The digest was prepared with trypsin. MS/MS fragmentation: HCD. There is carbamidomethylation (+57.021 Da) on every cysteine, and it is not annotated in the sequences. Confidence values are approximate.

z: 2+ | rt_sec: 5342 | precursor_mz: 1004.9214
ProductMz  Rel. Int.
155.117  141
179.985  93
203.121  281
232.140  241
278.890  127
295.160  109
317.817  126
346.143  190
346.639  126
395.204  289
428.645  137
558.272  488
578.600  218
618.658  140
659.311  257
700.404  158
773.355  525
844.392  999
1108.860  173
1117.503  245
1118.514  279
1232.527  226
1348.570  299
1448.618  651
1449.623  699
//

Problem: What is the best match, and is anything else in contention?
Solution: VMDSQTDDCIANTYYGR
Posterior probability: 99%

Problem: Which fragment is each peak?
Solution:
mz,ion
203.121,a2
232.140,y2
346.143,b3
395.204,y3
558.272,y4
659.311,y5
773.355,y6
844.392,y7
1117.503,y9
1118.514,y9 13C
1232.527,y10
1448.618,y12
1449.623,y12 13C

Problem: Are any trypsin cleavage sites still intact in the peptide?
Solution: No site was missed.

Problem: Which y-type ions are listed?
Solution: y2, y3, y4, y5, y6, y7, y9, y10 and y12.

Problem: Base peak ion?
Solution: The annotation at m/z 844.392 is y7, which stands for the last 7 residues (ANTYYGR), charge 1+.